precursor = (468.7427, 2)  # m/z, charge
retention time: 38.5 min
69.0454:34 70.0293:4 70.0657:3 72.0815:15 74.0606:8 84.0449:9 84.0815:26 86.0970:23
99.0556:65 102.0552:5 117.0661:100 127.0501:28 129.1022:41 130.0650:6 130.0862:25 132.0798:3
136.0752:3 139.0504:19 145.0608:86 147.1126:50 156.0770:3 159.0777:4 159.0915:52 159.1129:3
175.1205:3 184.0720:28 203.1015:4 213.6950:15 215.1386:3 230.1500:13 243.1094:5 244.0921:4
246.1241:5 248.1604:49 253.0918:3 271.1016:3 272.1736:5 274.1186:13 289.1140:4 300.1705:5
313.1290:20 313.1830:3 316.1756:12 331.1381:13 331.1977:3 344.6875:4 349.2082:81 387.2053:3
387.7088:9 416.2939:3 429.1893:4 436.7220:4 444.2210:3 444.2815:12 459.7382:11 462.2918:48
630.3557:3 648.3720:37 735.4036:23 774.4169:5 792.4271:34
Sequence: GSGSWLTTK - 99%
Mods: none; Mass error: -0.4 ppm; Intensity explained: 80%; Bonds covered: 7 of 8; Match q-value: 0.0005; Protein match: NTR domain-containing protein (DPMN_172131, A0A9D4E2J1); Residues the ladder does not order: G1-S2
Ion assignments: 147.1126 is y1 | 248.1604 is y2 | 349.2082 is y3 | 462.2918 is y4 | 648.3720 is y5 | 735.4036 is y6 | 792.4271 is y7 | 145.0608 is b2 | 289.1140 is b4 | 129.1022 is y1-18 | 130.0862 is y1-17 | 230.1500 is y2-18 | 331.1977 is y3-18 | 444.2815 is y4-18 | 630.3557 is y5-18 | 316.1756 is y5-17^2+ | 774.4169 is y7-18 | 387.7088 is y7-18^2+ | 127.0501 is b2-18 | 184.0720 is b3-18 | 271.1016 is b4-18 | 117.0661 is a2 | 459.7382 is parent-18^2+ | 203.1015 is TT internal | 215.1386 is LT internal | 246.1241 is SW-28 internal | 272.1736 is WL-28 internal | 274.1186 is SW internal | 300.1705 is WL internal | 313.1290 is GSW-18 internal | 331.1381 is GSW internal | 387.2053 is SWL internal | 444.2210 is GSWL internal | 74.0606 is imm. T | 84.0815 is imm. K-17 | 86.0970 is imm. L/I | 159.0915 is imm. W

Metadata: Sample species: Dreissena polymorpha. The digest was prepared with trypsin. Instrument | Q Exactive HF.